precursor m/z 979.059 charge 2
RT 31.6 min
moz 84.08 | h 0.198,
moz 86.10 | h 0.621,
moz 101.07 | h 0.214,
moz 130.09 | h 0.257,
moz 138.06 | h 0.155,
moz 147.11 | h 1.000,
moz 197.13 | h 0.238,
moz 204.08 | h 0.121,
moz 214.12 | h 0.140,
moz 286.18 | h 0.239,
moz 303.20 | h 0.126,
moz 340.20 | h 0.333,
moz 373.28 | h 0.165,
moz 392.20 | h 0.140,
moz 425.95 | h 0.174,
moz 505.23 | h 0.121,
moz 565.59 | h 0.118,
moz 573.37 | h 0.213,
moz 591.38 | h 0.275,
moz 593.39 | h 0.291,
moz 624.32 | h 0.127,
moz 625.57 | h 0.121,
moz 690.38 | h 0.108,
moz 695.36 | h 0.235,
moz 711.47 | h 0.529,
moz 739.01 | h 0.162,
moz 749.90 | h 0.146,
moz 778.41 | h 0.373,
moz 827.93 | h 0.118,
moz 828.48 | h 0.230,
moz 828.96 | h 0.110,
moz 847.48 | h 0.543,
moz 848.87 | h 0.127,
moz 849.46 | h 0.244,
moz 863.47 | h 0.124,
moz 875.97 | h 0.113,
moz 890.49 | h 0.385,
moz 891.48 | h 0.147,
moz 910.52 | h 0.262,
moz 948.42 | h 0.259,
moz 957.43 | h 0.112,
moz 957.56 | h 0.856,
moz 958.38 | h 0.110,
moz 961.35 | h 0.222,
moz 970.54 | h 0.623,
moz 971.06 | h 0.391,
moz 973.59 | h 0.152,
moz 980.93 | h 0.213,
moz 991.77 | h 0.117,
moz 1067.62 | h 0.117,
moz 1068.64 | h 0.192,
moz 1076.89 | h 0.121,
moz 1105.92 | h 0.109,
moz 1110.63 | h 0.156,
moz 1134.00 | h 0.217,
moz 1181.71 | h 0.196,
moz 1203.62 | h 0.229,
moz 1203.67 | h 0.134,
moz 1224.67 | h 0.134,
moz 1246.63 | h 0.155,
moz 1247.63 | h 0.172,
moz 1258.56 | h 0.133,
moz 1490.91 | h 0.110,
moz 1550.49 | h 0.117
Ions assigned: no ion series assigned
Hits: none found

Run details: The protease used was trypsin. For these spectra the fragmentation method was CID.